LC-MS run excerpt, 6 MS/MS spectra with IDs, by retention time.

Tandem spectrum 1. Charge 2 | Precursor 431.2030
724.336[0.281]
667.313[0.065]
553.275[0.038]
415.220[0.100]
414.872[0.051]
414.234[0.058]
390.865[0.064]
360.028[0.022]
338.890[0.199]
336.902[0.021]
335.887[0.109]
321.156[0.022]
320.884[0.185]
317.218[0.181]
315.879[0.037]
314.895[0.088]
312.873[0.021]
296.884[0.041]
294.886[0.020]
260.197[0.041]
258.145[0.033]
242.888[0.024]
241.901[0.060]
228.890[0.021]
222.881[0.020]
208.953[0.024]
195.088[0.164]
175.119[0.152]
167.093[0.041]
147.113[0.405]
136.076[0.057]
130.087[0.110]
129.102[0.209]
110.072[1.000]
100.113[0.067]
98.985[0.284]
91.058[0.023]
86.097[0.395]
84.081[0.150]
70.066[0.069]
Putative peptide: HGNSGAYR, probability 98%
Modifications: none
Fragment matches:
110.072 → Imm-H
136.076 → Imm-Y
167.093 → a2
175.119 → y1
195.088 → b2
321.156 → y2-17
553.275 → y5
667.313 → y6
724.336 → y7

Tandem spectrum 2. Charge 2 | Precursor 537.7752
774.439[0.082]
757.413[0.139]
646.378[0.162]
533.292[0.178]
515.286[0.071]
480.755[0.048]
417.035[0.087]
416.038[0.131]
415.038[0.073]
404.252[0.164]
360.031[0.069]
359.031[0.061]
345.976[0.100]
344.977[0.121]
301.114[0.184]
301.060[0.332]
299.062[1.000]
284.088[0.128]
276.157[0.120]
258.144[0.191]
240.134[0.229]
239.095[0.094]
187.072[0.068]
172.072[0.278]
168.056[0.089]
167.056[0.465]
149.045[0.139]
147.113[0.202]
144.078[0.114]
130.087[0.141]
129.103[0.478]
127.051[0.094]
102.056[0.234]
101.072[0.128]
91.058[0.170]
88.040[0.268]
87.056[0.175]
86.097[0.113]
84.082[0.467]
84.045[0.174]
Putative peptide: NGEQIEKEK, probability 99%
Modifications: none
Fragment matches:
84.045 → Imm-E-18
84.082 → Imm-K-17
86.097 → Imm-L/I
87.056 → a1
101.072 → Imm-Q
102.056 → Imm-E
129.103 → y1-18
130.087 → y1-17
144.078 → a2
147.113 → y1
172.072 → b2
258.144 → y2-18
276.157 → y2
284.088 → b3-17
301.114 → b3
404.252 → y3
480.755 → y8(2+)
515.286 → y4-18
533.292 → y4
646.378 → y5
757.413 → y6-17
774.439 → y6

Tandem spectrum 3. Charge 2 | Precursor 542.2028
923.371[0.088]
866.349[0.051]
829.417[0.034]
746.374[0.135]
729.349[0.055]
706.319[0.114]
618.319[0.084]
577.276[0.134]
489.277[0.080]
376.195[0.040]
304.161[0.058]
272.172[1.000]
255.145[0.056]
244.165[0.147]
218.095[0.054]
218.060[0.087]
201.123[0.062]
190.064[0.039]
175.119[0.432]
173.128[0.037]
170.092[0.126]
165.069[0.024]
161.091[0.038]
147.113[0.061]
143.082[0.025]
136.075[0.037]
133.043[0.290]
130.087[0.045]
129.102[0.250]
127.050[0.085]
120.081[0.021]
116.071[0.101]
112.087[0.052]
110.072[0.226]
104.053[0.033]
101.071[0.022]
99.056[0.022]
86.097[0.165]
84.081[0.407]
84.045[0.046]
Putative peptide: C(cam)GC(cam)EC(cam)IER, probability 99%
Modifications: carbamidomethylation on C1, carbamidomethylation on C3 and carbamidomethylation on C5
Fragment matches:
84.045 → Imm-E-18
86.097 → Imm-L/I
112.087 → Imm-R-17
133.043 → a1
175.119 → y1
190.064 → a2
218.060 → b2
304.161 → y2
577.276 → y4
706.319 → y5
866.349 → y6
923.371 → y7
Further peaks fit a co-eluting peptide: STM(ox)QELNSR, charge 2, m/z 541.25; its peaks: y3 376.195, y4 489.277, y5 618.319, y6 746.374

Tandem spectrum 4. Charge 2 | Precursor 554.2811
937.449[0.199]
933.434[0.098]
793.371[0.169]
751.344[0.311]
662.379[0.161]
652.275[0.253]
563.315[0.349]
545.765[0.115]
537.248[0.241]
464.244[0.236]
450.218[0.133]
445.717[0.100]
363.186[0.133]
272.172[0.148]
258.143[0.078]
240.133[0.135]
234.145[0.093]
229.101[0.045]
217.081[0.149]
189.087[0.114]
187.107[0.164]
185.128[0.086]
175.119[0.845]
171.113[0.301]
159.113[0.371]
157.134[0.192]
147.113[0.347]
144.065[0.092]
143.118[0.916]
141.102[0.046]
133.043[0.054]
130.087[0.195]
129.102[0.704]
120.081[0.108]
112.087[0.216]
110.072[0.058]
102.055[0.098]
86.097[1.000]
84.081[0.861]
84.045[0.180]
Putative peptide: AVSVVDSSSEK, probability 99%
Modifications: none
Fragment matches:
84.045 → Imm-E-18
84.081 → Imm-K-17
102.055 → Imm-E
129.102 → y1-18
130.087 → y1-17
143.118 → a2
147.113 → y1
171.113 → b2
240.133 → b3-18
258.143 → b3
363.186 → y3
450.218 → y4
537.248 → y5
545.765 → p-17(2+)
652.275 → y6
751.344 → y7
937.449 → y9

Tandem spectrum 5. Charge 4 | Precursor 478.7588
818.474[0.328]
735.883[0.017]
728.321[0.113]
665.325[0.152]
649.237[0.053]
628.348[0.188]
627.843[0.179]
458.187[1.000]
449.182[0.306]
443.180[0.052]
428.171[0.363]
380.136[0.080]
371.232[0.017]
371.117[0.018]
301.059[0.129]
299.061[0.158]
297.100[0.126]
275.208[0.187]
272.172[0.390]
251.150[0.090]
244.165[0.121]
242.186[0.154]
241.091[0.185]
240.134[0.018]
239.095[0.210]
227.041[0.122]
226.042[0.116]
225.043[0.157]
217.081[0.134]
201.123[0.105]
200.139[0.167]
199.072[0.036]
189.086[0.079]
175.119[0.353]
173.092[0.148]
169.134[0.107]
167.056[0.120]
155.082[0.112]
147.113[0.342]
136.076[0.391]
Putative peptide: LKEASEADLHGSASQIKK, probability 90%
Modifications: none
Fragment matches:
147.113 → y1
242.186 → b2
275.208 → y2
371.232 → b3
627.843 → y12(2+)
628.348 → y12(2+) M+1
735.883 → y14(2+)
818.474 → y8

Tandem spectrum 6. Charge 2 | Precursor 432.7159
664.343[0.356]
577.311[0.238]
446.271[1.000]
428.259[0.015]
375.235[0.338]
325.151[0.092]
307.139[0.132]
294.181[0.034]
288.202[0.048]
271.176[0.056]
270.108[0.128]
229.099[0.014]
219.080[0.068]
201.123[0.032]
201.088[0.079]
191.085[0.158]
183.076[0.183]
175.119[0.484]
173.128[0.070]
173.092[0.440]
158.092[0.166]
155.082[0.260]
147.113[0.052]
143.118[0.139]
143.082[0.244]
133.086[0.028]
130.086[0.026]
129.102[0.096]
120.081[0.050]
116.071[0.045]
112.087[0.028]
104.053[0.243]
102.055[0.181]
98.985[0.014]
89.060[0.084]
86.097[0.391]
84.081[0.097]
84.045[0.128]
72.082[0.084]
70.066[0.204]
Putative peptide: EASMASLR, probability 99%
Modifications: none
Fragment matches:
84.045 → Imm-E-18
86.097 → Imm-L/I
102.055 → a1
104.053 → Imm-M
112.087 → Imm-R-17
158.092 → y1-17
173.092 → a2
173.128 → internal SL-28
175.119 → y1
183.076 → b2-18
191.085 → internal SM-28
201.088 → b2
201.123 → internal SL
219.080 → internal SM
270.108 → b3-18
271.176 → y2-17
288.202 → y2
375.235 → y3
428.259 → y4-18
446.271 → y4
577.311 → y5
664.343 → y6

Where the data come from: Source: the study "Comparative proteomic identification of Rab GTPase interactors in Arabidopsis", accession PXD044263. Biological source: Arabidopsis thaliana. Sample conditions: strain: Col-0; material: roots; treatment: naphthyl acetic acid; dose: 5 µM; time: 3 days after treatment (17 days growth); medium: 0.3x Murashige and Skoog, 1% sucrose, liquid; extract: anti-GFP co-immunoprecipitation of crosslinked microsomes. Protein cleavage by trypsin. The mass spectrometer used for acquisition was Q Exactive.